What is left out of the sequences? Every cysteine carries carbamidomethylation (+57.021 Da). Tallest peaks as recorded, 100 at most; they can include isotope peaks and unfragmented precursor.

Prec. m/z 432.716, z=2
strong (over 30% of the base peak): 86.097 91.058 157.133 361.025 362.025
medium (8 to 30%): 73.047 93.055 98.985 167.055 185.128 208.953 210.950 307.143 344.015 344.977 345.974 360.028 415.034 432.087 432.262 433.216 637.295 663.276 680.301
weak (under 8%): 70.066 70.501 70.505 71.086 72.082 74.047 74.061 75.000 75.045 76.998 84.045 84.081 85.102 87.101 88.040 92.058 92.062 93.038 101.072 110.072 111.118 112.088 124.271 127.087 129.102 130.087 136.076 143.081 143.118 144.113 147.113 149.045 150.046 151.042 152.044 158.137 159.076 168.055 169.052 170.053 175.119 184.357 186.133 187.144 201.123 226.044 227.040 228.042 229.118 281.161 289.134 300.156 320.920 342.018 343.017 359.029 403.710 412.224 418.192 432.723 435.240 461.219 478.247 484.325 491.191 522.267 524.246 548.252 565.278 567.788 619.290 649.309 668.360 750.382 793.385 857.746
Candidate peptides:
1) ALDSK(+43.01)CK: 0.90
Modifications: carbamylation on K5
Monoisotopic mass: 863.4171 Da
Matched intensity: 28%
Backbone bonds with an ion: 6 of 6
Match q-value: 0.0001
Protein's organism: Pseudomonas aeruginosa
Precursor neutral mass: 863.417 Da
What each peak is:
a2	157.133
imm(L/I)	86.097
y5	680.301
b2	185.128
y5-NH3	663.276
y2	307.143
y1-H2O	129.102
imm(K-NH3)	84.081
y4	565.278
a2 M+1	158.137
y6	793.385
y4-NH3	548.252
y2-H2O	289.134
imm(L/I) M+1	87.101
y1	147.113
b3	300.156
y3-NH3	461.219
y1-NH3	130.087
b2 M+1	186.133
y3	478.247
imm(D)	88.040

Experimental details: The material is from Pseudomonas aeruginosa BWHPSA046. Experimental condition: strain: PAO1; material: total cell lysate; extract: streptavidin enrichment of desthiobiotin-clicked proteins. Proteolysis: trypsin. MS/MS acquired on Q Exactive Plus. Fragment m/z values are singly charged equivalents where a charge could be assigned, and as recorded otherwise.